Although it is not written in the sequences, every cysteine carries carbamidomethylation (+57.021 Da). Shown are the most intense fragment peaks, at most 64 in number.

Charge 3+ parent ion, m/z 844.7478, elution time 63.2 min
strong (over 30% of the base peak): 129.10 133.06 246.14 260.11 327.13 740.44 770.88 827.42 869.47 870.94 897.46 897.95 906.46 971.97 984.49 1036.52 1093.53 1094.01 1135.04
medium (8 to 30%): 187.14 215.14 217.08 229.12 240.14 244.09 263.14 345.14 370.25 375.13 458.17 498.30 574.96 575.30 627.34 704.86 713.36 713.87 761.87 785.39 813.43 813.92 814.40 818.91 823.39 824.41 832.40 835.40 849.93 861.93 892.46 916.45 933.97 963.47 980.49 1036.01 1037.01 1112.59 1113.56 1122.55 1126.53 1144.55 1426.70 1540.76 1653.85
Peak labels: 133.06 [y_1]; 246.14 [y_2]; 370.25 [b_3]; 498.30 [b_4]; 627.34 [b_5]; 740.44 [b_6]; 869.47 [b_7]; 984.49 [b_8]; 1112.59 [b_9]; 713.36 [b_12²⁺]; 1540.76 [b_13]; 770.88 [b_13²⁺]; 1653.85 [b_14]; 827.42 [b_14²⁺]; 870.94 [b_15²⁺]; 906.46 [b_16²⁺]; 971.97 [b_17²⁺]; 1036.01 [b_18²⁺]; 1093.53 [b_19²⁺]; 229.12 [y_2-NH3]; 240.14 [b_2-NH3]; 704.86 [b_12-NH3²⁺]; 761.87 [b_13-H2O²⁺]; 818.91 [b_14-NH3²⁺]; 861.93 [b_15-H2O²⁺]; 897.46 [b_16-H2O²⁺]; 897.95 [b_16-NH3²⁺]; 963.47 [b_17-NH3²⁺]; 1135.04 [b_20-H2O²⁺]; 187.14 [internal TI-CO]; 215.14 [internal TI]; 217.08 [internal DT]; 244.09 [internal QD]; 260.11 [internal MQ]; 327.13 [internal QDT-H2O]; 345.14 [internal QDT]; 375.13 [internal MQD]
Peptide: KQLQELEDKQNADISAMQDTIN (prob. 99%)
Mods: none | Share of listed intensity explained: 68% | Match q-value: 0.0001 | Protein's organism: Homo sapiens | Neutral mass: 2531.222 Da | Order not fixed by the main ion series: K1-L3, Q10-A12

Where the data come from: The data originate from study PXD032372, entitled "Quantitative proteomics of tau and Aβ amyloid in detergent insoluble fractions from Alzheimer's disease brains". Origin (species): Homo sapiens. Conditions of this sample: material: frontal cortex; clinical group: Alzheimer's disease. Digestion enzyme: Lys-N. Setup: Orbitrap Eclipse, HCD.